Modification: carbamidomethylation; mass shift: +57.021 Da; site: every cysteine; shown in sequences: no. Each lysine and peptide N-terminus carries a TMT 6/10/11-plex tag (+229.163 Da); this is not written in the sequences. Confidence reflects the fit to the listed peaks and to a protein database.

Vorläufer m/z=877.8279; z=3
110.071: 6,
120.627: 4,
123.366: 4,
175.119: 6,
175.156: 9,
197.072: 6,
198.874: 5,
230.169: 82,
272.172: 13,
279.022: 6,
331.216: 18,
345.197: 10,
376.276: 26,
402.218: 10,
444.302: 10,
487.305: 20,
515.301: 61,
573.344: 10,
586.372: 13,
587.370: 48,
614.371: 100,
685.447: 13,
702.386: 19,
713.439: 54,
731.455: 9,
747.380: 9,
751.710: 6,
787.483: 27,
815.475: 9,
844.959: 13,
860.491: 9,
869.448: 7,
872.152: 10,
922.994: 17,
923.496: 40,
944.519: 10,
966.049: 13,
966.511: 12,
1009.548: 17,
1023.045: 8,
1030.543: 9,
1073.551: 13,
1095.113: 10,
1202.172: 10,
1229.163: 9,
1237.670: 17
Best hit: TLEELEELGKEDSLPNK (0.99)
Molecular formula: C107[13C]12H198N23[15N]3O39
Theoretical neutral mass: 2630.4623 Da
Error: -0.2 ppm
Matched intensity: 38%
Backbone bonds with an ion: 11 of 16
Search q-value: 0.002
Organism: Mus musculus
Interpreted peaks:
110.071: 6 <unassigned>,
120.627: 4 <unassigned>,
123.366: 4 <unassigned>,
175.119: 6 <unassigned>,
175.156: 9 <unassigned>,
197.072: 6 <unassigned>,
198.874: 5 <unassigned>,
230.169: 82 <cleaved tag>,
272.172: 13 <unassigned>,
279.022: 6 <unassigned>,
331.216: 18 <b1+>,
345.197: 10 <unassigned>,
376.276: 26 <y1+>,
402.218: 10 <unassigned>,
444.302: 10 <b2+>,
487.305: 20 <unassigned>,
515.301: 61 <unassigned>,
573.344: 10 <b3+>,
586.372: 13 <unassigned>,
587.370: 48 <y3+>,
614.371: 100 <unassigned>,
685.447: 13 <unassigned>,
702.386: 19 <b4+>,
713.439: 54 <unassigned>,
731.455: 9 <unassigned>,
747.380: 9 <unassigned>,
751.710: 6 <unassigned>,
787.483: 27 <y5+>,
815.475: 9 <b5+>,
844.959: 13 <unassigned>,
860.491: 9 <unassigned>,
869.448: 7 <unassigned>,
872.152: 10 <prec-NH3+++>,
922.994: 17 <b12++>,
923.496: 40 <unassigned>,
944.519: 10 <b6+>,
966.049: 13 <unassigned>,
966.511: 12 <b13++>,
1009.548: 17 <unassigned>,
1023.045: 8 <b14++>,
1030.543: 9 <unassigned>,
1073.551: 13 <b7+>,
1095.113: 10 <unassigned>,
1202.172: 10 <unassigned>,
1229.163: 9 <unassigned>,
1237.670: 17 <unassigned>

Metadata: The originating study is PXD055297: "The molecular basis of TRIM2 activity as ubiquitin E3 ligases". The study covers Homo sapiens and Mus musculus. Sample conditions: method: TMT isobaric labelling, high pH reversed-phase fractionation, nanoLC-MS/MS DDA; fraction: fraction 10. Proteins were subjected to digestion with trypsin. Fragment ions were generated by HCD.